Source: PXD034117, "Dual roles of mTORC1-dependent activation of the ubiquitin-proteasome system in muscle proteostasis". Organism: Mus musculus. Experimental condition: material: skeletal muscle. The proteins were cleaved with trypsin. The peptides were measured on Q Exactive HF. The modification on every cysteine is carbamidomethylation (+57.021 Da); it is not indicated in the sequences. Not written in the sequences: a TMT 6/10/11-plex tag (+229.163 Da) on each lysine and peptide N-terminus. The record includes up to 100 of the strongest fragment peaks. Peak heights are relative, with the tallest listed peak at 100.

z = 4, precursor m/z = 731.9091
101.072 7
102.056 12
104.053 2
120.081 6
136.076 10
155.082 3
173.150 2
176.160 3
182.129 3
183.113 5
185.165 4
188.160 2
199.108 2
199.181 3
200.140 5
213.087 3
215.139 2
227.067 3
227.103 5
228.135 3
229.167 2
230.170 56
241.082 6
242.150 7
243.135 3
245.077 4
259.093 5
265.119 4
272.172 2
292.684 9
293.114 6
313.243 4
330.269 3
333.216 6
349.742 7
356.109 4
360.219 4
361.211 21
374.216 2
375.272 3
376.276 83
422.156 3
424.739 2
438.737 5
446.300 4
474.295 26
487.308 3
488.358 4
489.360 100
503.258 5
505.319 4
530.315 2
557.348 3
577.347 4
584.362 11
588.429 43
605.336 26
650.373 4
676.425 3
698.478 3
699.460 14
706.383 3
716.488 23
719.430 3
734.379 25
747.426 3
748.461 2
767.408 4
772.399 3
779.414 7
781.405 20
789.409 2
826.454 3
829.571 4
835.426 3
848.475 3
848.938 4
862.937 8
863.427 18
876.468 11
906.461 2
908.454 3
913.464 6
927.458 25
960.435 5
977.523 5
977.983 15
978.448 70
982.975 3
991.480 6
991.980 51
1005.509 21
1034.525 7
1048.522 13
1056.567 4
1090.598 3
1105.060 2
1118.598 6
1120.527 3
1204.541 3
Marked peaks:
y1 +K 376.276
y2 +I 489.360
y3 +V 588.429
y4 +Q 716.488
y5 +L 829.571
b1 +M 361.211
b2 +L 474.295
b3 +M 605.336
b4 +E 734.379
b5 +E 863.427
b6 +D 978.448
b8 +PE 1204.541
b9²⁺ +K 781.405
b10²⁺ +Y 862.937
b11²⁺ +E 927.458
b12²⁺ +E 991.980
b13²⁺ +L 1048.522
b14²⁺ +L 1105.060
y4-H2O 698.478
y4-NH3 699.460
b6-H2O 960.435
b9-H2O²⁺ 772.399
b12-H2O²⁺ 982.975
a1 333.216
a2 446.300
a3 577.347
a4 706.383
a5 835.426
int. PE-CO 199.108
int. QV-CO 200.140
int. DP 213.087
int. EL-CO 215.139
int. ED-H2O 227.067
int. PE 227.103
int. QV 228.135
int. EE-H2O 241.082
int. LQ 242.150
int. EL 243.135
int. ED 245.077
int. EE 259.093
int. YE-CO 265.119
int. YE 293.114
int. YEE 422.156
int. EK 487.308
int. PEK 584.362
int. EKY 650.373
int. PEKY 747.426
int. EKYE 779.414
int. PEKYE 876.468
int. PEKYEE 1005.509
Imm-Q 101.072
Imm-E 102.056
Imm-M 104.053
Imm-Y 136.076
intact tag 230.170
Leading candidate: MLMEEDPEKYEELLQVIK (prob. 99%)
Modified residues: only the fixed ones
Chemical formula: C123[13C]12H221N24[15N]3O39S2
Calculated mass: 2923.5895 Da
Mass error: +6.1 ppm
Intensity explained: 82%
Cleavages seen: 16 of 17
From protein: NADPH-dependent 3-demethoxyubiquinone 3-hydroxylase, mitochondrial (Coq7, P97478)
Location: 155-172
Observed mass: 2923.607 Da
Residues whose order the peaks leave open: P7-E8